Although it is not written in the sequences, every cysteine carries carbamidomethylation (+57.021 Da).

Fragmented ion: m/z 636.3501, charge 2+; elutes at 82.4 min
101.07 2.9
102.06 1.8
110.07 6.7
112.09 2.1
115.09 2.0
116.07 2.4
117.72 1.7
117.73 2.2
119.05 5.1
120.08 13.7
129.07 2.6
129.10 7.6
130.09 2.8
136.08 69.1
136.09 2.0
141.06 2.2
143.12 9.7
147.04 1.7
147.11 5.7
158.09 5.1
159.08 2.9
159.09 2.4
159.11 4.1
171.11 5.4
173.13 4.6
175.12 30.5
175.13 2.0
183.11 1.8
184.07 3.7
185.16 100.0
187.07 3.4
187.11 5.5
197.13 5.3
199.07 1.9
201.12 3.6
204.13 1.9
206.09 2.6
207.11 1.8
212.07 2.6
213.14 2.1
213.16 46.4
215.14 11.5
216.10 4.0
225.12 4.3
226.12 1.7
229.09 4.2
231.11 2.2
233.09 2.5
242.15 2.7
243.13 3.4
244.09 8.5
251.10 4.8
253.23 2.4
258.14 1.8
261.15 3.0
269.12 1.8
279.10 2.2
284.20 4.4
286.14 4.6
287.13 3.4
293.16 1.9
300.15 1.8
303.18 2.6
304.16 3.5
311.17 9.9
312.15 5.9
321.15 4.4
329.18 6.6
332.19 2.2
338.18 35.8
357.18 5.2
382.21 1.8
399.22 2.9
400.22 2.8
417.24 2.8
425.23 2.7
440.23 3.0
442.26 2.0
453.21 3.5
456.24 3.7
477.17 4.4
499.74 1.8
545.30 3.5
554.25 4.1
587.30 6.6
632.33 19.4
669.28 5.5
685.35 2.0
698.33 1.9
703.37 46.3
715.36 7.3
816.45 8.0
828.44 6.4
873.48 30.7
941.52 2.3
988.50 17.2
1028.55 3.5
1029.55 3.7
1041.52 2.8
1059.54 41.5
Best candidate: LVADGIASQLER (almost certain)
Modified residues: none; Elemental formula: C54H94N16O19; Monoisotopic mass: 1270.6881 Da; Explained intensity: 60%; Neutral mass: 1270.686 Da; Residues whose order the peaks leave open: L1-V2
Annotated peaks:
101.07	Imm-Q
102.06	Imm-E
112.09	Imm-R-NH3
141.06	int. AS-H2O
143.12	int. VA-CO
158.09	y1-NH3
159.08	int. AS
171.11	int. VA
175.12	y1
185.16	a2
187.07	int. AD
213.16	b2
215.14	int. LE-CO
216.10	int. SQ
225.12	int. LE-H2O
242.15	int. QL
243.13	int. LE
244.09	int. ADG
284.20	b3
286.14	int. VAD
287.13	y2-NH3
304.16	y2
311.17	int. SQL-H2O
329.18	int. SQL
357.18	int. ADGI
399.22	b4
400.22	y3-NH3
417.24	y3
456.24	b5
545.30	y4
632.33	y5
703.37	y6
816.45	y7
873.48	y8
988.50	y9
1041.52	y10-H2O
1059.54	y10

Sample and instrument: The digesting enzyme was trypsin. Instrument used: Q Exactive. Fragmentation used: HCD.